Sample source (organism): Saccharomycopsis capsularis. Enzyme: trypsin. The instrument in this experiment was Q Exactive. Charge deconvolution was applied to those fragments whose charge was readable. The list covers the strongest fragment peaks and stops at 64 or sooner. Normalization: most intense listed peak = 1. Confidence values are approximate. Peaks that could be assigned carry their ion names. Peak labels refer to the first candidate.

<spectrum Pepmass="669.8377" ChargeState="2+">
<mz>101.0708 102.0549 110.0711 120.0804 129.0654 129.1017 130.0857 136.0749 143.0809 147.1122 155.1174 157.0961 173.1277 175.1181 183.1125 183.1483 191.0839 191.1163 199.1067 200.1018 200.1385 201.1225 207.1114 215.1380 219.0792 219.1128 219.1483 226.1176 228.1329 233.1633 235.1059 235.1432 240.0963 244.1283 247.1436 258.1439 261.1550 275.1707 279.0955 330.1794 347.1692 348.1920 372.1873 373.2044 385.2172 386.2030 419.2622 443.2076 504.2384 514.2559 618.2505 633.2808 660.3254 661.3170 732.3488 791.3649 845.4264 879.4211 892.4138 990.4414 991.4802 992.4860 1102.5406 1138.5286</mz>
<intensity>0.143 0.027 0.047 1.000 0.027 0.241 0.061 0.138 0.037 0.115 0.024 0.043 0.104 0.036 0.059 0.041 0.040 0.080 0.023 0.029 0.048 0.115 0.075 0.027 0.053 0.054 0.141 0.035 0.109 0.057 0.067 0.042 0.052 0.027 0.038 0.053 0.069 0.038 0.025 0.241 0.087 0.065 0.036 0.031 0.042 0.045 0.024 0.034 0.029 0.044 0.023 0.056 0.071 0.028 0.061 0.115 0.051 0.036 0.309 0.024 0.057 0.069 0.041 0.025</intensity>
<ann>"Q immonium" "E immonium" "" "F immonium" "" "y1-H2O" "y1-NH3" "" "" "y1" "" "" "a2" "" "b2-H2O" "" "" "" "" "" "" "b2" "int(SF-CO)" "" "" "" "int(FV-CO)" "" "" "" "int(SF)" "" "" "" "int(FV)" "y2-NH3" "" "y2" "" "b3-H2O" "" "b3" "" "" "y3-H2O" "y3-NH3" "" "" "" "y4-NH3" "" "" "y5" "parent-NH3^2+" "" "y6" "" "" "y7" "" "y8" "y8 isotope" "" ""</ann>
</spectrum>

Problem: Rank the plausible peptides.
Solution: LSFVTMEQQQK 99%

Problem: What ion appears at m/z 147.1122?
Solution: The signal at m/z 147.1122 corresponds to y1, namely the last residue (K), charge 1+.

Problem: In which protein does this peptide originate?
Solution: Actin cytoskeleton-regulatory complex protein PAN1 (DASC09_032140, A0AAV5QMC1, Saccharomycopsis crataegensis), residues 160 to 170.

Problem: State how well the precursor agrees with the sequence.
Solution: Error in ppm: -3.1 (calculated m/z 669.8397).